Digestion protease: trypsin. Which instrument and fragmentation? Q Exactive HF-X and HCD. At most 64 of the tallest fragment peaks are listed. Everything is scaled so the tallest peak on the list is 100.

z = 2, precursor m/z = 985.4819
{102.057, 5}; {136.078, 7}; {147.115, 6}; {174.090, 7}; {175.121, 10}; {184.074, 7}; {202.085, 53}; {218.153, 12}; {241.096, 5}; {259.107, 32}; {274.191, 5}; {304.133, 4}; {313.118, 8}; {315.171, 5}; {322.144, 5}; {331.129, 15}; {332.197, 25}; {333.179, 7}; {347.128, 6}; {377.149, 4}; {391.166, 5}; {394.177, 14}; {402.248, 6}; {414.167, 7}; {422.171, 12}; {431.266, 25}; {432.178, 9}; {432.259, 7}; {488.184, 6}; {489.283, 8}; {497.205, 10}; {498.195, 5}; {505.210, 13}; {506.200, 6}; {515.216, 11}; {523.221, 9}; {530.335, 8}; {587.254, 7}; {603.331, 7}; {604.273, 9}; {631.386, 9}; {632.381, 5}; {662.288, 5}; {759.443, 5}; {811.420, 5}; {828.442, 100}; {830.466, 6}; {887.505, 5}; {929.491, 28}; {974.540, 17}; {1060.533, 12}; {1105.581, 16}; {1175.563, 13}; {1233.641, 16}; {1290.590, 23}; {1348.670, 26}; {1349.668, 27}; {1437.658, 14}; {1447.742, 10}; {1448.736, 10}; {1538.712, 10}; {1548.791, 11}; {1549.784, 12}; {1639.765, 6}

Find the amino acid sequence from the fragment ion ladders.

Neutral mass 1968.949 Da (precursor m/z 985.4819, 2+).

y ions in order from the C-terminus, measured from water plus a proton (19.018):
y1 147.115: +128.097 = K
y2 218.153: +71.038 = A
y3 332.197: +114.044 = N
y4 431.266: +99.069 = V
y5 530.335: +99.069 = V
y6 631.386: +101.051 = T
y7 759.443: +128.057 = Q
y8 887.505: +128.062 = Q
y9 974.540: +87.035 = S
y10 1105.581: +131.041 = M
y? 1233.641: +128.060 = a gap that fits Q, or A + G (order open)
y? 1348.670: +115.029 = D
y? 1447.742: +99.072 = V
y? 1548.791: +101.049 = T
From the final y ion to the full peptide (MH+): 421.17 = a gap that this step does not resolve

Series: b; read from: N-terminus; start: a proton (1.007):
b2 202.085: +201.078 = a gap that fits N + S (order open)
b3 259.107: +57.022 = G
b4 422.171: +163.064 = Y
b5 523.221: +101.050 = T

These steps get as far as [201.078]GYTVD[128.060]MSQQTVVNAK, leaving the gaps open.

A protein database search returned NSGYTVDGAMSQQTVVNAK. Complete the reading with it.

- NS: calculated 201.075, observed 201.078
- GA: calculated 128.059, observed 128.060
Total: 1968.921 Da calculated, 1968.949 Da from the precursor.

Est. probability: 0.99
Annotated peaks:
202.085 → b2
259.107 → b3
1349.668 → y13 isotope
1348.670 → y13
431.266 → y4
332.197 → y3
974.540 → y9
1105.581 → y10
1233.641 → y12
394.177 → a4
505.210 → b5-H2O
1549.784 → y15 isotope
218.153 → y2
422.171 → b4
1548.791 → y15
1448.736 → y14 isotope
1447.742 → y14
523.221 → b5
631.386 → y6
530.335 → y5
184.074 → b2-H2O
136.078 → imm. Y
174.090 → a2
506.200 → b5-NH3
147.115 → y1
759.443 → y7
322.144 → internal GYT
315.171 → y3-NH3
241.096 → b3-H2O
887.505 → y8
304.133 → internal GYT-H2O
Another precursor seems to contribute: NSETTFDDMTPQNSQVR/2 at m/z 985.44, with y1 175.121, y2 274.191, b3 331.129, y3 402.248, b4 432.178, y4 489.283, y5 603.331, y7 828.442, y8 929.491, y9 1060.533, y10 1175.563, y11 1290.590, y12 1437.658, y13 1538.712, y14 1639.765